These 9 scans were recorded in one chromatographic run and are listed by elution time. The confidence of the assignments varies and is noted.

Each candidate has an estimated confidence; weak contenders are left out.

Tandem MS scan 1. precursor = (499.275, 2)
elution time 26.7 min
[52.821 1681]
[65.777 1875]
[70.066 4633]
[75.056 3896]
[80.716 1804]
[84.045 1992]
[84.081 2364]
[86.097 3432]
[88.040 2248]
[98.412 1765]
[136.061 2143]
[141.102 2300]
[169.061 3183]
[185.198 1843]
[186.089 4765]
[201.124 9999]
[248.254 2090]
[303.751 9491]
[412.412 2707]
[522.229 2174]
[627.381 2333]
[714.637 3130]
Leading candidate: GQANPGVLNK 60%
Assigned peaks:
m/z 70.066: imm. P
m/z 84.045: imm. Q-NH3
m/z 84.081: imm. K-NH3
m/z 86.097: imm. L/I
m/z 169.061: b2-NH3
m/z 186.089: b2
m/z 627.381: y6

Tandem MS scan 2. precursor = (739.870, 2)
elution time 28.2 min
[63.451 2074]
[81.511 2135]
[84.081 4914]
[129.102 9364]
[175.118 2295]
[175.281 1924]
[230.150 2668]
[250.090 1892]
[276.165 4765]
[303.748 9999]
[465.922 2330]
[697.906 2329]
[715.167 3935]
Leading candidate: TKEVTIEGETDTR 90%
Assigned peaks:
m/z 84.081: imm. K-NH3
m/z 175.118: y1
m/z 230.150: b2
m/z 276.165: y2

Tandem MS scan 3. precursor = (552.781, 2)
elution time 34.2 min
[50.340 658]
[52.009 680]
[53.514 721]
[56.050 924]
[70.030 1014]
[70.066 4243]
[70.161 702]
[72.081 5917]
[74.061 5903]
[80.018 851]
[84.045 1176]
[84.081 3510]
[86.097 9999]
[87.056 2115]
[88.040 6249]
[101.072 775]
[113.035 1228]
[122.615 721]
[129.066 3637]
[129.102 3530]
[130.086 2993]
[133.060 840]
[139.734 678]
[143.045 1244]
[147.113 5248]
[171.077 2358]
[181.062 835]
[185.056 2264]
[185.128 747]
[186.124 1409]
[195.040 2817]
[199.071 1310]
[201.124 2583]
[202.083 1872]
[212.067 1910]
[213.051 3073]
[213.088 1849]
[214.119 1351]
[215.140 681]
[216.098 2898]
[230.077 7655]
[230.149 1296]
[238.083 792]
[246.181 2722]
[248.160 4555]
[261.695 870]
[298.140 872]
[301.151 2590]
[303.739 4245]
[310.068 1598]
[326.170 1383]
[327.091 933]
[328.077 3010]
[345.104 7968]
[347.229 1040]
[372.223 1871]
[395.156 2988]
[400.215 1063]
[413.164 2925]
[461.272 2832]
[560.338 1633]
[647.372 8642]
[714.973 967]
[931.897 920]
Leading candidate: DNDISVNVTK 99%
Assigned peaks:
m/z 72.081: imm. V
m/z 74.061: imm. T
m/z 84.081: imm. K-NH3
m/z 86.097: imm. L/I
m/z 87.056: imm. N
m/z 88.040: a1
m/z 129.102: y1-H2O
m/z 130.086: y1-NH3
m/z 147.113: y1
m/z 186.124: internal VN-CO
m/z 201.124: internal IS
m/z 202.083: a2
m/z 212.067: b2-H2O
m/z 213.051: b2-NH3
m/z 214.119: internal VN
m/z 230.077: b2
m/z 230.149: y2-H2O
m/z 248.160: y2
m/z 301.151: internal SVN
m/z 327.091: b3-H2O
m/z 328.077: b3-NH3
m/z 345.104: b3
m/z 347.229: y3
m/z 372.223: y7-NH3^2+
m/z 461.272: y4
m/z 560.338: y5
m/z 647.372: y6

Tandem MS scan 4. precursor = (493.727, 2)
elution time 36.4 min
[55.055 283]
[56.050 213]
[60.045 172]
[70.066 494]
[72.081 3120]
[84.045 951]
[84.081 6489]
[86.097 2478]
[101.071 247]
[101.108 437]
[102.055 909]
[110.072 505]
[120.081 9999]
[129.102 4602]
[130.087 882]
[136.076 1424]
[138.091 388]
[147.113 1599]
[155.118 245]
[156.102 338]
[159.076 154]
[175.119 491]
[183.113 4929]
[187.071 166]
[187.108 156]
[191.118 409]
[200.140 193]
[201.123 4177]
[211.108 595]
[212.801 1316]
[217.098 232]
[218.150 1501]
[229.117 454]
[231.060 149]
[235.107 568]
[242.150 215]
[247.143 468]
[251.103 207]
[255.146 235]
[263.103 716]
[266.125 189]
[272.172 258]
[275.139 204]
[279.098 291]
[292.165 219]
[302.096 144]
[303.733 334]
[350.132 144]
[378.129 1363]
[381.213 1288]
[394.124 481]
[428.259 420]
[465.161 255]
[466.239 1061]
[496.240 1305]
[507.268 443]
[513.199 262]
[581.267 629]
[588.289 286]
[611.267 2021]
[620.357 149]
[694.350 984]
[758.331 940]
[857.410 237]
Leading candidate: EVFDDYAK 99%
Assigned peaks:
m/z 72.081: imm. V
m/z 84.045: imm. E-H2O
m/z 84.081: imm. K-NH3
m/z 101.108: imm. K
m/z 102.055: a1
m/z 120.081: imm. F
m/z 129.102: y1-H2O
m/z 130.087: y1-NH3
m/z 136.076: imm. Y
m/z 147.113: y1
m/z 200.140: y2-H2O
m/z 201.123: a2
m/z 211.108: b2-H2O
m/z 218.150: y2
m/z 229.117: b2
m/z 231.060: internal DD
m/z 235.107: internal YA
m/z 247.143: internal VF
m/z 251.103: internal DY-CO
m/z 263.103: internal FD
m/z 279.098: internal DY
m/z 350.132: internal DYA
m/z 378.129: internal FDD
m/z 381.213: y3
m/z 394.124: internal DDY
m/z 465.161: internal DDYA
m/z 496.240: y4
m/z 611.267: y5
m/z 758.331: y6
m/z 857.410: y7

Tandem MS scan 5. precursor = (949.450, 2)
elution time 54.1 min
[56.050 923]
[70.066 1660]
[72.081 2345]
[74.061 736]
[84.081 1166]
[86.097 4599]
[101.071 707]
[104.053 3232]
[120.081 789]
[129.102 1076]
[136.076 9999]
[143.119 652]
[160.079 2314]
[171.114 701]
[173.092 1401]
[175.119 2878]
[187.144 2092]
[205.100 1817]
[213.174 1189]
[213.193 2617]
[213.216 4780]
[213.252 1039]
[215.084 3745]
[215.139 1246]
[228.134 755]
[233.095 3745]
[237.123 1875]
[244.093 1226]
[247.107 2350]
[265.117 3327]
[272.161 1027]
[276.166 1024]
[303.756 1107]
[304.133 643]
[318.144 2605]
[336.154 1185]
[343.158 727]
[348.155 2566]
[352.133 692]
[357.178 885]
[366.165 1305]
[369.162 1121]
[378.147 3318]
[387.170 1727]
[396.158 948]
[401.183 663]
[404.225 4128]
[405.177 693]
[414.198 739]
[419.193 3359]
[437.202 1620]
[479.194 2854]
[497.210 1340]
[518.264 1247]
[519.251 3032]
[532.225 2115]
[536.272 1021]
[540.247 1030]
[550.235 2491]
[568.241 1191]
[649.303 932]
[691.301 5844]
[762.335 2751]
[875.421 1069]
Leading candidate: MTYTAVNEILAGDDQTR 99%
Assigned peaks:
m/z 72.081: imm. V
m/z 74.061: imm. T
m/z 86.097: imm. L/I
m/z 101.071: imm. Q
m/z 104.053: imm. M
m/z 136.076: imm. Y
m/z 143.119: internal AV-CO
m/z 171.114: internal AV
m/z 173.092: internal TA
m/z 175.119: y1
m/z 205.100: a2
m/z 215.084: b2-H2O
m/z 233.095: b2
m/z 237.123: internal TY-CO
m/z 244.093: internal NE
m/z 247.107: internal TY-H2O
m/z 265.117: internal TY
m/z 272.161: internal TAV
m/z 276.166: y2
m/z 318.144: internal YTA-H2O
m/z 336.154: internal YTA
m/z 343.158: internal VNE
m/z 348.155: internal TYT-H2O
m/z 357.178: internal NEI
m/z 366.165: internal TYT
m/z 378.147: b3-H2O
m/z 396.158: b3
m/z 404.225: y3
m/z 414.198: internal AVNE
m/z 437.202: internal TYTA
m/z 479.194: b4-H2O
m/z 497.210: b4
m/z 519.251: y4
m/z 540.247: a5
m/z 550.235: b5-H2O
m/z 568.241: b5
m/z 649.303: b6-H2O
m/z 691.301: y6
m/z 762.335: y7
m/z 875.421: y8

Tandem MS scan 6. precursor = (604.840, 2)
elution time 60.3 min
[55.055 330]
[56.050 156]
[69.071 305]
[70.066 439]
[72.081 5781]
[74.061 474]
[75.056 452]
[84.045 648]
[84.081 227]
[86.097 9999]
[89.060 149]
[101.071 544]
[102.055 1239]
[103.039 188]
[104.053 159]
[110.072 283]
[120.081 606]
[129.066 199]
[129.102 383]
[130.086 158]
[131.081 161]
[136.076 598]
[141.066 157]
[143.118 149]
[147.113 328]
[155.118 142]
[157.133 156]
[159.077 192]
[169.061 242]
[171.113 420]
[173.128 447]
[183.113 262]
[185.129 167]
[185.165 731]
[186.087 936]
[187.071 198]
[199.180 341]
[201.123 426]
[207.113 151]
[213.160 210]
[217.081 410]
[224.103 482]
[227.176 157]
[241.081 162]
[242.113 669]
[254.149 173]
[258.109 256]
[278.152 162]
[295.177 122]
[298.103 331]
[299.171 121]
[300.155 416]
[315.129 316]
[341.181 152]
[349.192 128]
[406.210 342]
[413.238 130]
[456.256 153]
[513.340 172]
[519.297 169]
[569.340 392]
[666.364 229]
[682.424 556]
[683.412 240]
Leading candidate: GTTVAIFLGAMK 99%
Assigned peaks:
m/z 72.081: imm. V
m/z 74.061: imm. T
m/z 84.081: imm. K-NH3
m/z 86.097: imm. L/I
m/z 101.071: internal GA-CO
m/z 104.053: imm. M
m/z 120.081: imm. F
m/z 129.066: internal GA
m/z 129.102: y1-H2O
m/z 130.086: y1-NH3
m/z 131.081: a2
m/z 141.066: b2-H2O
m/z 143.118: internal VA-CO
m/z 147.113: y1
m/z 157.133: internal AI-CO
m/z 159.077: b2
m/z 171.113: internal VA
m/z 173.128: internal TV-CO
m/z 183.113: internal TV-H2O
m/z 185.129: internal AI
m/z 201.123: internal TV
m/z 242.113: b3-H2O
m/z 278.152: y2
m/z 341.181: b4-H2O
m/z 349.192: y3
m/z 406.210: y4
m/z 519.297: y5
m/z 666.364: y6

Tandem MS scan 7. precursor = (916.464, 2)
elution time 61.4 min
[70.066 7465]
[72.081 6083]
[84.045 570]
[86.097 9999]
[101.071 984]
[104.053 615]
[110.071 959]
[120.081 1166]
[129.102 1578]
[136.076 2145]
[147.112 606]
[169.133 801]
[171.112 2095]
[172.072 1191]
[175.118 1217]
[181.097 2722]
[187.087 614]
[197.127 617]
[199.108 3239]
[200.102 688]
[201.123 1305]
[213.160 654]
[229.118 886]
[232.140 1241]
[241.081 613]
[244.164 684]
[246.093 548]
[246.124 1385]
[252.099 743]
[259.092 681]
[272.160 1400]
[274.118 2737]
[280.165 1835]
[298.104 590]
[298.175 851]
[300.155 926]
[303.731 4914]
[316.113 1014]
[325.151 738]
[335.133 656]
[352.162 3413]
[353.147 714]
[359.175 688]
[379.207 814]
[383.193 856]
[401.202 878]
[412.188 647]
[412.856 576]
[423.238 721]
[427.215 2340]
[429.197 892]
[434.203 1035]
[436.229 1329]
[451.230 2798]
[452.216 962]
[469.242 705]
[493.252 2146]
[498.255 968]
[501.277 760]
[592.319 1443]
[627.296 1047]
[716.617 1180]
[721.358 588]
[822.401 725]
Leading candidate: GNPTVEAEVITEVGGFGR 99%
Assigned peaks:
m/z 70.066: imm. P
m/z 72.081: imm. V
m/z 84.045: imm. E-H2O
m/z 86.097: imm. L/I
m/z 120.081: imm. F
m/z 171.112: internal PT-CO
m/z 172.072: b2
m/z 175.118: y1
m/z 181.097: internal PT-H2O
m/z 199.108: internal PT
m/z 201.123: internal TV
m/z 213.160: internal VI
m/z 229.118: internal VE
m/z 232.140: y2
m/z 252.099: b3-NH3
m/z 280.165: internal PTV-H2O
m/z 298.175: internal PTV
m/z 300.155: internal VEA
m/z 352.162: b4-H2O
m/z 353.147: b4-NH3
m/z 379.207: y3
m/z 401.202: internal TVEA
m/z 427.215: internal PTVE
m/z 429.197: internal VEAE
m/z 436.229: y4
m/z 451.230: b5-H2O
m/z 452.216: b5-NH3
m/z 469.242: b5
m/z 493.252: y5
m/z 498.255: internal PTVEA
m/z 592.319: y6
m/z 627.296: internal PTVEAE
m/z 721.358: y7
m/z 822.401: y8

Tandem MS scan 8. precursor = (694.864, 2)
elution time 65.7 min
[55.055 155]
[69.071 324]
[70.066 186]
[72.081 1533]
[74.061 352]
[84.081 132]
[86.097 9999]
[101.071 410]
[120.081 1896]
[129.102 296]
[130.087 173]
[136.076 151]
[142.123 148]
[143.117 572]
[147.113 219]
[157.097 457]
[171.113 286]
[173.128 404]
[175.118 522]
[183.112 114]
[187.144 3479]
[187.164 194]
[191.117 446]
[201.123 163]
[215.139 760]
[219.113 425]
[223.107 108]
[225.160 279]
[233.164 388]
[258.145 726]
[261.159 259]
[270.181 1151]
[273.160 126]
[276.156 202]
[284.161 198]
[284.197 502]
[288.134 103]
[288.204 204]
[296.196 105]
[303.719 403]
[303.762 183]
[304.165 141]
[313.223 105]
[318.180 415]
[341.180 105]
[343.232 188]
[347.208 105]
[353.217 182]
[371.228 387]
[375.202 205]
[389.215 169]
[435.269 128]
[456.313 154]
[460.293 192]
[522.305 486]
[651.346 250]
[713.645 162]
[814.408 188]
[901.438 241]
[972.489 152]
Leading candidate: VGIFASYESFLR 99%
Assigned peaks:
m/z 72.081: imm. V
m/z 86.097: imm. L/I
m/z 120.081: imm. F
m/z 129.102: a2
m/z 136.076: imm. Y
m/z 143.117: internal GI-CO
m/z 157.097: b2
m/z 171.113: internal GI
m/z 175.118: y1
m/z 191.117: internal FA-CO
m/z 219.113: internal FA
m/z 233.164: internal IF-CO
m/z 261.159: internal IF
m/z 270.181: b3
m/z 288.204: y2
m/z 318.180: internal GIF
m/z 389.215: internal GIFA
m/z 435.269: y3
m/z 522.305: y4
m/z 651.346: y5
m/z 814.408: y6
m/z 901.438: y7
m/z 972.489: y8

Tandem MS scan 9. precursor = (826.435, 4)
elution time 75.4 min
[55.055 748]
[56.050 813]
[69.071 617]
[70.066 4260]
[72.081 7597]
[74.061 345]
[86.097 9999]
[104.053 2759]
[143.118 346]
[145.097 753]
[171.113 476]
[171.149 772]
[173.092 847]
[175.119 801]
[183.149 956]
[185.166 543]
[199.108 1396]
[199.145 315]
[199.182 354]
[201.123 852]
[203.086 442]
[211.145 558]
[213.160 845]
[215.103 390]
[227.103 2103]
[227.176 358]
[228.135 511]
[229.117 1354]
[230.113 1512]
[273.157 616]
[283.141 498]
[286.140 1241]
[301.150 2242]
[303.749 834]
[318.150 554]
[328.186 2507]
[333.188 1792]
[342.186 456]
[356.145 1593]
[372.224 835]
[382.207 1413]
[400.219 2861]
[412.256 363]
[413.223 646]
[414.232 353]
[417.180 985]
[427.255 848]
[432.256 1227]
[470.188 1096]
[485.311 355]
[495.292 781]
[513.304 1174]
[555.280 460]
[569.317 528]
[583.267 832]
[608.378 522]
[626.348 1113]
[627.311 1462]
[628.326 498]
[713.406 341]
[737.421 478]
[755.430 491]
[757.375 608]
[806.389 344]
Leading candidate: TAGAVILEPIMAVDIVVPEENLGDVMGHVSAR 90%
Assigned peaks:
m/z 70.066: imm. P
m/z 72.081: imm. V
m/z 74.061: a1
m/z 86.097: imm. L/I
m/z 104.053: imm. M
m/z 143.118: internal AV-CO
m/z 145.097: a2
m/z 171.113: internal AV
m/z 171.149: internal VV-CO
m/z 173.092: b2
m/z 175.119: y1
m/z 183.149: internal PI-CO
m/z 185.166: internal VI-CO
m/z 199.108: internal EP-CO
m/z 199.145: internal VV
m/z 199.182: internal IL-CO
m/z 201.123: internal DI-CO
m/z 203.086: internal MA
m/z 211.145: internal PI
m/z 213.160: internal VI
m/z 215.103: internal VD
m/z 227.103: internal EP
m/z 227.176: internal IL
m/z 228.135: internal NL
m/z 229.117: internal DI
m/z 230.113: b3
m/z 273.157: a4
m/z 283.141: b4-H2O
m/z 286.140: internal AVD
m/z 301.150: b4
m/z 328.186: internal VDI
m/z 333.188: y3
m/z 342.186: internal PIM
m/z 356.145: internal PEE
m/z 372.224: a5
m/z 382.207: b5-H2O
m/z 400.219: b5
m/z 413.223: internal PIMA
m/z 417.180: internal MAVD
m/z 427.255: internal VDIV
m/z 432.256: y4
m/z 470.188: internal PEEN
m/z 485.311: a6
m/z 495.292: b6-H2O
m/z 513.304: b6
m/z 569.317: y5
m/z 608.378: b7-H2O
m/z 737.421: b8-H2O
m/z 755.430: b8
m/z 757.375: y7

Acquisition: Derived from Fructobacillus tropaeoli. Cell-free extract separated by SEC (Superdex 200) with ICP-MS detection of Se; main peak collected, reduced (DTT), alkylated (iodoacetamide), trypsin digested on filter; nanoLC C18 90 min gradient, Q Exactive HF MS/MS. Sample conditions: strain: CRL 2034; material: cell-free extract; medium: MRSf; time: 24 h growth; extract: size-exclusion chromatography selenium peak fraction, trypsin digest. Proteolysis: trypsin. Measured on Q Exactive HF (HCD).